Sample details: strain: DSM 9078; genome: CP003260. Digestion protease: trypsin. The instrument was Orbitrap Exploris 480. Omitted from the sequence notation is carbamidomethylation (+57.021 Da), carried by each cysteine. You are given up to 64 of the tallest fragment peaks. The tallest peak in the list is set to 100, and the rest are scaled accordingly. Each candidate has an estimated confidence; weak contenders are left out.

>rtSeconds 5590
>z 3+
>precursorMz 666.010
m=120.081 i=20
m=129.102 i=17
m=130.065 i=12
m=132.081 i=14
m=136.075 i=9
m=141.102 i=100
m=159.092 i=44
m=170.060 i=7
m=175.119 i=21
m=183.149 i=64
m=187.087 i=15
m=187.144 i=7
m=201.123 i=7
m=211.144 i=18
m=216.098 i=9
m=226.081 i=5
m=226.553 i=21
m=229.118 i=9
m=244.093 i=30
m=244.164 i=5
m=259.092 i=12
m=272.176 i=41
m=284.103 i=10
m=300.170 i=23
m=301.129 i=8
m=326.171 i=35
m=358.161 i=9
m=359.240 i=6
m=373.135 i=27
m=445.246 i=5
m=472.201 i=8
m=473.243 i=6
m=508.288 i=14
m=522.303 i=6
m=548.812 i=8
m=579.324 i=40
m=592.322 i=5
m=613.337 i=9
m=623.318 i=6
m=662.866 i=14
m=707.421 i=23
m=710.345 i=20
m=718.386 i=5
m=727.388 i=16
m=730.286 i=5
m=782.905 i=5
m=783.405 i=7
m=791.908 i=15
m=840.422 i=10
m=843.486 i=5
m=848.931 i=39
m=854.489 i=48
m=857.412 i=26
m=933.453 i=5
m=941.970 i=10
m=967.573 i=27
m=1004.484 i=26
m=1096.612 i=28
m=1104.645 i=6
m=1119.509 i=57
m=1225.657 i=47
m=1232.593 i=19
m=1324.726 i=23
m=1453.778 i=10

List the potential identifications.
1. IWNEEVEEIFKGYALR [very strong]

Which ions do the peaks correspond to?
y1 at 175.119, y3 at 359.240, y4 at 522.303, y5 at 579.324, y6 at 707.421, y7 at 854.489, y8 at 967.573, y9 at 1096.612, y9(2+) at 548.812, y10 at 1225.657, y10(2+) at 613.337, y11 at 1324.726, y11(2+) at 662.866, y12 at 1453.778, y12(2+) at 727.388, y13(2+) at 791.908, y14(2+) at 848.931, y15(2+) at 941.970, b2 at 300.170, y12-H2O(2+) at 718.386, y13-H2O(2+) at 782.905, y14-NH3(2+) at 840.422, y15-NH3(2+) at 933.453, a2 at 272.176, internal EV-CO at 201.123, internal NE-CO at 216.098, internal NE-H2O at 226.081, internal EV at 229.118, internal NE at 244.093, internal EE at 259.092, internal WN at 301.129, internal EEV at 358.161, internal NEE at 373.135, internal NEEV at 472.201, imm F at 120.081, imm Y at 136.075, imm W at 159.092, y13-H2O(2+) 13C at 783.405

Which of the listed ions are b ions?
b2.